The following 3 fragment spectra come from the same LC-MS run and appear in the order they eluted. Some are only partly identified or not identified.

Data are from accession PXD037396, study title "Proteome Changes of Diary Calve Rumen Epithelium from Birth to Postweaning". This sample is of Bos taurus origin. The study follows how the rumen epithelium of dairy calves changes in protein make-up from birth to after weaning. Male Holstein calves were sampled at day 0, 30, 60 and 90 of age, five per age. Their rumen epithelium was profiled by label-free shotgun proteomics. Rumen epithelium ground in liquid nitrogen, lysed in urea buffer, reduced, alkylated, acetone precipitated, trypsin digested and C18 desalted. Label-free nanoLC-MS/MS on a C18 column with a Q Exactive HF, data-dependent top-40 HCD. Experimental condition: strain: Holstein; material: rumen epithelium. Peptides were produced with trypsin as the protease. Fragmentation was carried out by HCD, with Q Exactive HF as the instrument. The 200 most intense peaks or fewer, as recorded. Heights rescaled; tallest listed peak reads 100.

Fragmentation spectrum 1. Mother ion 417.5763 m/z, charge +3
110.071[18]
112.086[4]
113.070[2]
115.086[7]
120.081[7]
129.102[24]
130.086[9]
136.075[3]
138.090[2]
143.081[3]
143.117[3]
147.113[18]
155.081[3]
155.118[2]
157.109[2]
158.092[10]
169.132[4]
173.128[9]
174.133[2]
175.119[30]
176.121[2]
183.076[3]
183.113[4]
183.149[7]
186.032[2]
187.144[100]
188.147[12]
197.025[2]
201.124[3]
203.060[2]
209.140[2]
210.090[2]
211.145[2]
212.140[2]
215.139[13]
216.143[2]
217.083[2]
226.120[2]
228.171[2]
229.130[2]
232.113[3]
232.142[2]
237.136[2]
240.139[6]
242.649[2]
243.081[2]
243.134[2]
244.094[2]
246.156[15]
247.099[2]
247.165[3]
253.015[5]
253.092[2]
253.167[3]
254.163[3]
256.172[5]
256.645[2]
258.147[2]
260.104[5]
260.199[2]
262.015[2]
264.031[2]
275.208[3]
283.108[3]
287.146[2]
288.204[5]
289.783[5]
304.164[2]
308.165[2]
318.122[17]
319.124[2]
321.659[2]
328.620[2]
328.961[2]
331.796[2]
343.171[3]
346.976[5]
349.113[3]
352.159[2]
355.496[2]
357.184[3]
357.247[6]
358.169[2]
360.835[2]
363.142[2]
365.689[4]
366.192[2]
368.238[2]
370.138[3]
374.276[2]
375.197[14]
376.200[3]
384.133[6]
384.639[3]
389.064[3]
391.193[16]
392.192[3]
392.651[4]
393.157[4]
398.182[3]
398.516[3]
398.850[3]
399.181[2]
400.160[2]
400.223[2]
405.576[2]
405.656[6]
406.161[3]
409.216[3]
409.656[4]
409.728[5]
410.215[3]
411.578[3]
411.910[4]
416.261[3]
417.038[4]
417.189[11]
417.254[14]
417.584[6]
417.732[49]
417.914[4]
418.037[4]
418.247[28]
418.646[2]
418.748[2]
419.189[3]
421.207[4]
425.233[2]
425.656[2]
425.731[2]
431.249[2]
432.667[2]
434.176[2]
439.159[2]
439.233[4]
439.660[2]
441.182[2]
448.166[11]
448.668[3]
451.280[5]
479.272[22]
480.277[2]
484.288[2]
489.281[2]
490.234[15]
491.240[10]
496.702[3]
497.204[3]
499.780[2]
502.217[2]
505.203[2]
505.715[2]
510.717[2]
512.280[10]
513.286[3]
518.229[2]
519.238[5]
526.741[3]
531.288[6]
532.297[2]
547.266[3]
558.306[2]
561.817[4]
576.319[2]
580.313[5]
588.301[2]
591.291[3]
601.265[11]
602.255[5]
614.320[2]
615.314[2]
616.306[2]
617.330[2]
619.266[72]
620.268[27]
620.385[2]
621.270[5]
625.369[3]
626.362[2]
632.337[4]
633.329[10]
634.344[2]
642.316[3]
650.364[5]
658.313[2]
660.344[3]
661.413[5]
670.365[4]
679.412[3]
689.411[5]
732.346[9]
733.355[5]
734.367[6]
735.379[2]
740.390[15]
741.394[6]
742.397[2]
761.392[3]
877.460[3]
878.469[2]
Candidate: [Delta:H(2)C(2)]-LRSEIDHVKK, very low, 20%; alternatively [Delta:H(2)C(2)]-LRSELDHVKK, very low, 5%; alternatively anything else, moderate, 75%
I/L variants: identical fragment masses.
Ion assignments for the leading candidate:
mz,ion
110.07,H immonium
112.09,R-NH3 immonium
129.10,y1-H2O
130.09,y1-NH3
147.11,y1
256.17,y4++
256.65,b4++
275.21,y2
357.25,y3-NH3
374.28,y3
411.58,precursor-H2O+++
411.91,precursor-NH3+++
439.23,b7++
484.29,a4
512.28,b4
513.29,b4 isotope
625.37,b5
626.36,y5
740.39,b6
741.39,b6 isotope
742.40,b6 2nd isotope
877.46,b7
878.47,b7 isotope

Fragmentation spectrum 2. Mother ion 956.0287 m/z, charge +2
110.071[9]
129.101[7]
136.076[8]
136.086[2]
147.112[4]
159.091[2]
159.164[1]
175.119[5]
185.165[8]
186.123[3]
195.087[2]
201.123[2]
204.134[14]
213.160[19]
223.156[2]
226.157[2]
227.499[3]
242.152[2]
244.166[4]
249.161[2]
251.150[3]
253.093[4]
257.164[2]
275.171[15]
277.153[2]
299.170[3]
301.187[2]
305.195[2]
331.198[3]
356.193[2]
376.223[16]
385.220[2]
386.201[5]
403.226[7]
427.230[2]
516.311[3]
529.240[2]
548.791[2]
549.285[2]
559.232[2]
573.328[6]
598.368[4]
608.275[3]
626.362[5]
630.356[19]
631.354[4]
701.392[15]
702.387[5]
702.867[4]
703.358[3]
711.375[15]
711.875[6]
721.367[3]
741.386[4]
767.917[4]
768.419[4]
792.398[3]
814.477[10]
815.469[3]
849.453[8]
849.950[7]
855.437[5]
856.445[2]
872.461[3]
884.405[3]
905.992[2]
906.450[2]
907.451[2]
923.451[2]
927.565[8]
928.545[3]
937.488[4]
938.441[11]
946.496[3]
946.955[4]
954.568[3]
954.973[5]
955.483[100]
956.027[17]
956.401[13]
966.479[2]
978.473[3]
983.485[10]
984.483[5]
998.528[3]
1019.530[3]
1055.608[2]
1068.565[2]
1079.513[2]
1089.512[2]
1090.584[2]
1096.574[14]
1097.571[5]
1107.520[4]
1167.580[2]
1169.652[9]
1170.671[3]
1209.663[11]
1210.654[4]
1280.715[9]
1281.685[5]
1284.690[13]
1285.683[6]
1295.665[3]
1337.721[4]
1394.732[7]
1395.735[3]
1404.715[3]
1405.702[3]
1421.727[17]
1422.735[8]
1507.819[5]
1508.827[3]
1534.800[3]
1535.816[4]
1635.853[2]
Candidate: VLYLHDNQLLAGGLQAGK with an M+1 precursor, very high, 99%
Ion assignments:
mz,ion
110.07,H immonium
129.10,y1-H2O
136.08,Y immonium
147.11,y1
185.17,a2
186.12,y2-H2O
204.13,y2
213.16,b2
223.16,internal-LH-CO
249.16,internal-LY-CO
251.15,internal-LH
253.09,internal-HD
275.17,y3
277.15,internal-LY
299.17,internal-GLQ
356.19,internal-NQL
376.22,b3
385.22,y4-H2O
386.20,y4-NH3
403.23,y4
516.31,y5
529.24,internal-YLHD
548.79,b9++
573.33,y6
598.37,a5
626.36,b5
630.36,y7
631.35,y7 isotope
701.39,y8
702.87,y14-NH3++
711.38,y14++
711.88,y14++ isotope
741.39,b6
767.92,y15++
768.42,y15++ isotope
814.48,y9
849.45,y16++
849.95,y16++ isotope
855.44,b7
856.45,b7 isotope
905.99,y17++
927.57,y10
966.48,b8-NH3
983.49,b8
984.48,b8 isotope
1055.61,y11
1096.57,b9
1097.57,b9 isotope
1169.65,y12
1209.66,b10
1280.72,b11
1284.69,y13
1285.68,y13 isotope
1337.72,b12
1394.73,b13
1395.74,b13 isotope
1404.72,y14-NH3
1421.73,y14
1422.74,y14 isotope
1507.82,b14
1508.83,b14 isotope
1534.80,y15
1535.82,y15 isotope
1635.85,b15

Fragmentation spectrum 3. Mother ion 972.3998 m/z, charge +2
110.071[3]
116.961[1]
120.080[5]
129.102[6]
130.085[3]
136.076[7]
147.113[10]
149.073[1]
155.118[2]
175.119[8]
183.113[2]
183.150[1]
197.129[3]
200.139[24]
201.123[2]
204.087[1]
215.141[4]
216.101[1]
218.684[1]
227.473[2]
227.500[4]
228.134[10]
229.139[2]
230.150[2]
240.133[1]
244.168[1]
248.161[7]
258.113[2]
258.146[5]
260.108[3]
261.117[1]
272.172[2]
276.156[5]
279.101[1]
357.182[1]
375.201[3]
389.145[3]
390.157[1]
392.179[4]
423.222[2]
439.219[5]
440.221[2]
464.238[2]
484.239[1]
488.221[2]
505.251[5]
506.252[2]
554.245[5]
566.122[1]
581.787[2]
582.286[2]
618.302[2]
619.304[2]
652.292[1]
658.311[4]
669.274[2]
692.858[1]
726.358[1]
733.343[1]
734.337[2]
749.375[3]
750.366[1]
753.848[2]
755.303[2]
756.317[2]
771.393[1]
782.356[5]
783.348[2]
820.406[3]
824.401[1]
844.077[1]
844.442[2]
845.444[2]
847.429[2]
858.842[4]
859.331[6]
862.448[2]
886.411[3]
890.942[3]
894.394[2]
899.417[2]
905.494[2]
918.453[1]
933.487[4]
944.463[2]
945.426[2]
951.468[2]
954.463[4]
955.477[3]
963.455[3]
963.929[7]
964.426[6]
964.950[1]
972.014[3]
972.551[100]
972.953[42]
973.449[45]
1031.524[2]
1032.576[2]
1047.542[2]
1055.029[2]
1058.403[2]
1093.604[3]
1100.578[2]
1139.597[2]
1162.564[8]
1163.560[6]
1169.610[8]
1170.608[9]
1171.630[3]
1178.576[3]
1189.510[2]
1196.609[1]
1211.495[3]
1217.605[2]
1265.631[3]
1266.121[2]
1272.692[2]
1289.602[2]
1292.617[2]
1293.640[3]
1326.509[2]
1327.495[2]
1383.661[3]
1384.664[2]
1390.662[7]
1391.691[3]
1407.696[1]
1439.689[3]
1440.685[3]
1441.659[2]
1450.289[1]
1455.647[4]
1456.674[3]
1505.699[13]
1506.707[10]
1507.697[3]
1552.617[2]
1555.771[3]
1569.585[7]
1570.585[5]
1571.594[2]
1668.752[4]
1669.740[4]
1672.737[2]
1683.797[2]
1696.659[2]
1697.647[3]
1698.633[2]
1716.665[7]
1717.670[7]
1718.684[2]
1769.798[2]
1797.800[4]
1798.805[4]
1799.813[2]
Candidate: NIFNEDTSDFSGMSETK + a sodium ion in place of a proton (+21.982 Da) (site open), high, 90%
Ion assignments:
mz,ion
120.08,F immonium
129.10,y1-H2O
130.09,y1-NH3
147.11,y1
200.14,a2
228.13,b2
229.14,b2 isotope
230.15,y2-H2O
248.16,y2
375.20,b3
464.24,y4
618.30,b5
652.29,y6
755.30,b6
858.84,y15++
886.41,y8
1058.40,b9
1189.51,y11
1326.51,y12
1569.59,y14
1570.59,y14 isotope
1571.59,y14 2nd isotope
1696.66,b15
1716.67,y15
1717.67,y15 isotope
1718.68,y15 2nd isotope